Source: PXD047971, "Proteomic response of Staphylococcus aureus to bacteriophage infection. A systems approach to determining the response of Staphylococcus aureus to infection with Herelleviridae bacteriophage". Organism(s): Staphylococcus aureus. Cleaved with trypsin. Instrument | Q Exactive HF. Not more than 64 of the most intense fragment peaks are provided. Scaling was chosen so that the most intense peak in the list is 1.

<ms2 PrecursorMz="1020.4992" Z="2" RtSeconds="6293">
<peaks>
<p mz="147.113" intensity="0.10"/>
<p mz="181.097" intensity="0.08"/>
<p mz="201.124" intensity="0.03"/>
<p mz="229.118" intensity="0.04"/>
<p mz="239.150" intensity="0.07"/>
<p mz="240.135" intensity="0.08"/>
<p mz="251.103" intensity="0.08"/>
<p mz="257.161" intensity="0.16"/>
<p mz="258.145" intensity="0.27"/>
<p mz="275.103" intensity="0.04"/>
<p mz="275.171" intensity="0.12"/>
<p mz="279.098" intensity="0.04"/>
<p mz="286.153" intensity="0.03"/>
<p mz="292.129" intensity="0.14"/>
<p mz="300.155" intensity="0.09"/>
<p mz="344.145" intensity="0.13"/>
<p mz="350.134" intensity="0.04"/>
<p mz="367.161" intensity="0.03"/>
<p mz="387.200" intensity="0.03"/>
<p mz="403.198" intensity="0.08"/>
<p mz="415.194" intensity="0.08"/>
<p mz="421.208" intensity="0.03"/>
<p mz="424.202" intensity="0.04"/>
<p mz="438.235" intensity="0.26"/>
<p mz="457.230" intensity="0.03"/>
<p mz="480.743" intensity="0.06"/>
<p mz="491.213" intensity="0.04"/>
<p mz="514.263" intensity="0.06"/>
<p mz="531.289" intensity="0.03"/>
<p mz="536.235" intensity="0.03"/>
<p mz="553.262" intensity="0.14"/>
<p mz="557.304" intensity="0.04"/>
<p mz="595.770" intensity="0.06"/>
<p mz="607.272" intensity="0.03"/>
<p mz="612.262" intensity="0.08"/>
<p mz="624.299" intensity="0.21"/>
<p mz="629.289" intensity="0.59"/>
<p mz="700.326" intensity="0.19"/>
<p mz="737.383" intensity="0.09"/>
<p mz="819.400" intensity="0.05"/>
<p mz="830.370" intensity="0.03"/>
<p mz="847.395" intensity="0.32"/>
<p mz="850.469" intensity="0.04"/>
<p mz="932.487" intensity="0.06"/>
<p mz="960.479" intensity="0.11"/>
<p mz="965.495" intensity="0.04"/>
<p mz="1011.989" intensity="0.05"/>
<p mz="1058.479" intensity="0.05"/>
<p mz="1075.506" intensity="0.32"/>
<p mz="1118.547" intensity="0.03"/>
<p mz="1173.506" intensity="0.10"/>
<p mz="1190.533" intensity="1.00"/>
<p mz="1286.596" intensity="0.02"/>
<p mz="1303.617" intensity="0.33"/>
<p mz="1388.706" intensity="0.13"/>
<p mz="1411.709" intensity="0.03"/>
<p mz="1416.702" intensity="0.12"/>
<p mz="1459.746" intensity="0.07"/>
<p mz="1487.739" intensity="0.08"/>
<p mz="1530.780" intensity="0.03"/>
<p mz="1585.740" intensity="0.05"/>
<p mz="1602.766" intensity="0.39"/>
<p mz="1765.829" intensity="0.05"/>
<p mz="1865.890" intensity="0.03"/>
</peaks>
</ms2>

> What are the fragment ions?
mz,ion
147.11,y1
275.17,y2
438.24,y3
553.26,y4
624.30,y5
737.38,y6
850.47,y7
965.50,y8
1411.71,y12
286.15,b2
415.19,b3
514.26,b4
629.29,b5
700.33,b6
847.40,b7
960.48,b8
480.74,b8^2
1075.51,b9
1190.53,b10
595.77,b10^2
1303.62,b11
1416.70,b12
1487.74,b13
1602.77,b14
1765.83,b15
257.16,y2-H2O
258.15,y2-NH3
421.21,y3-NH3
536.24,y4-NH3
607.27,y5-NH3
1865.89,y16-H2O
612.26,b5-NH3
830.37,b7-NH3
1058.48,b9-NH3
1173.51,b10-NH3
1286.60,b11-NH3
1585.74,b14-NH3
387.20,a3
819.40,a7
932.49,a8
1388.71,a12
1459.75,a13
1011.99,parent-NH3^2
201.12,internal-EV-CO
229.12,internal-EV
251.10,internal-DY-CO
279.10,internal-DY
292.13,internal-YQ
300.16,internal-IAD
344.15,internal-EVD
350.13,internal-ADY
457.23,internal-LDDI
491.21,internal-FLDD

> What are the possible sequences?
REEVDAFLDDIIADYQK (confidence 0.99)

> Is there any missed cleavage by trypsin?
1, after R1.